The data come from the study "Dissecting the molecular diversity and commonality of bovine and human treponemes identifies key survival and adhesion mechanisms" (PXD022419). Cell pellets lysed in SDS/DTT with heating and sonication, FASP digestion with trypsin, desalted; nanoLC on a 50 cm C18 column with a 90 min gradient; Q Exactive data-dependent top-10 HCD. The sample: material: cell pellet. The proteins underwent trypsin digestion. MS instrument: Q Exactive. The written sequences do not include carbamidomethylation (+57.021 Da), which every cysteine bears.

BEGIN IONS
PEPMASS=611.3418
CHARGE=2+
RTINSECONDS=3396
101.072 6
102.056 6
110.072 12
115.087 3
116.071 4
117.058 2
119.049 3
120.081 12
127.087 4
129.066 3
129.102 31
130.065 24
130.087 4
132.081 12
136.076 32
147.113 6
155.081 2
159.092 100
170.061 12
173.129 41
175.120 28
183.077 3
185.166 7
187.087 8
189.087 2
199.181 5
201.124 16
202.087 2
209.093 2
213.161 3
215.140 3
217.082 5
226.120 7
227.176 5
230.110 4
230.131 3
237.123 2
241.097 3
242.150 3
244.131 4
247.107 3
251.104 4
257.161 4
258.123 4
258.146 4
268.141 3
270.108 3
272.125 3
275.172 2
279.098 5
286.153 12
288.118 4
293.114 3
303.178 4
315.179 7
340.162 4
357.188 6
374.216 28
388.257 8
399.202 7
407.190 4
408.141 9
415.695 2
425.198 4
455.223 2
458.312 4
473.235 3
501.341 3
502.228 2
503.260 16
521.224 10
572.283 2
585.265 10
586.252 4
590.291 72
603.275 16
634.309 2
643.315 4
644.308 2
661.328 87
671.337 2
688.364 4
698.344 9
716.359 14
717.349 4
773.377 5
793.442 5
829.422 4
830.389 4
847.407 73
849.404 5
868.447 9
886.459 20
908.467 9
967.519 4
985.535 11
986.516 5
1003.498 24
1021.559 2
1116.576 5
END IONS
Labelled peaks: Imm-Q = 101.072, Imm-E = 102.056, y1-H2O+ = 129.102, y1-NH3+ = 130.087, Imm-Y = 136.076, y1+ = 147.113, a2+ = 173.129, b2+ = 201.124, y2-H2O+ = 257.161, y2-NH3+ = 258.146, y2+ = 275.172, y3+ = 388.257, y4+ = 501.341, y6+ = 793.442, y7+ = 908.467, y8+ = 1021.559
Candidate: SLIDYEILQK
Confidence: good, 90%
Alternatives: none
Elemental formula: C56H92N12O18 | Calculated mass: 1220.6653 Da | Mass error: +3.1 ppm | Intensity explained: 17% | Bonds covered: 7 of 9 | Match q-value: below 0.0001 | Protein: RNA-binding protein KhpB N-terminal domain-containing protein (HMPREF9195_00322, A0AA87TH49) | Location: 47-56 | Stretches of unproven order: S1-L2, Y5-E6
Likely co-fragmented peptide: DKGSNTLLGVWASEAQR, charge 3, m/z 611.32; its peaks: y1+ = 175.120, b2+ = 244.131, y2+ = 303.178, y3+ = 374.216, b5+ = 502.228, y4+ = 503.260, y5+ = 590.291, b6+ = 603.275, y6+ = 661.328, b7+ = 716.359, y7+ = 847.407, b9+ = 886.459, b10+ = 985.535, y9+ = 1003.498, y10+ = 1116.576